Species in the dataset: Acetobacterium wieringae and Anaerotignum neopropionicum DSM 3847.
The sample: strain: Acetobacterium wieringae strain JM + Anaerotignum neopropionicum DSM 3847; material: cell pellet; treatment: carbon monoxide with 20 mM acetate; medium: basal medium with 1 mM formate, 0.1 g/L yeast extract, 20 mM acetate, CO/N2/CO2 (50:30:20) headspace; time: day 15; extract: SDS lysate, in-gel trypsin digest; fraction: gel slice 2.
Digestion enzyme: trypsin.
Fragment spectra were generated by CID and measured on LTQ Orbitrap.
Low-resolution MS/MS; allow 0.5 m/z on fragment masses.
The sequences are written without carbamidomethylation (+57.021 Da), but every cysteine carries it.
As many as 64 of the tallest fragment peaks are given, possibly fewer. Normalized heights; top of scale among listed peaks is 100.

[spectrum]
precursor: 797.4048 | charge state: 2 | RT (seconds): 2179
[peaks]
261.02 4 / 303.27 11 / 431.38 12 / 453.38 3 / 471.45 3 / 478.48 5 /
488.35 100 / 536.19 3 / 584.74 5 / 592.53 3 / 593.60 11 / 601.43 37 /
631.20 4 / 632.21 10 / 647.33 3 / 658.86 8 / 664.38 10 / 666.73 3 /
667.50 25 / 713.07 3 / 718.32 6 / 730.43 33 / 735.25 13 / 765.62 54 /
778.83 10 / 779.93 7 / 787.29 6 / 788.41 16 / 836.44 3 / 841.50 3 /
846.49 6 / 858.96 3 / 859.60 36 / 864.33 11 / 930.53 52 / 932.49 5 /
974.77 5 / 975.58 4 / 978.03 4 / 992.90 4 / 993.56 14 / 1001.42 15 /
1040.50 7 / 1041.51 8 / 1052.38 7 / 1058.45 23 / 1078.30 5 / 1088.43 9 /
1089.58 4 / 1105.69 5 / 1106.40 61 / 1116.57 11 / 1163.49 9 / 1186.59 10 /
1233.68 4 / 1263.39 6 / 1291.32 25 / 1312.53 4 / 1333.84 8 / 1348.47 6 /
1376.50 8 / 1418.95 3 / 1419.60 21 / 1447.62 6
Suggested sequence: LFFQQAEEIGQGAR
Probability correct: 0.99
Modifications: none; Molecular formula: C71H108N20O22; Intensity explained: 67%; Cleavages seen: 11 of 13; Protein: Putative hydrolase YxeP (yxeP_2, A0A136WEG0); Species: Anaerotignum neopropionicum; Measured neutral mass: 1592.795 Da
Marked peaks: y5+ = 488.35, b9+ = 1106.40, y9+ = 930.53, y6+ = 601.43, y8+ = 859.60, y7+ = 730.43, y12++ = 667.50, y10+ = 1058.45, b13+ = 1419.60, precursor-H2O++ = 788.41, b8+ = 993.56, b6+ = 735.25, y4+ = 431.38, y3+ = 303.27, b7+ = 864.33, b5+ = 664.38, y11+ = 1186.59, b9-H2O+ = 1088.43, b10+ = 1163.49, y12+ = 1333.84, y10-NH3+ = 1041.51, y10-H2O+ = 1040.50, b6-NH3+ = 718.32, b7-H2O+ = 846.49, b2+ = 261.02, a7+ = 836.44, y8-H2O+ = 841.50, b5-NH3+ = 647.33, b4+ = 536.19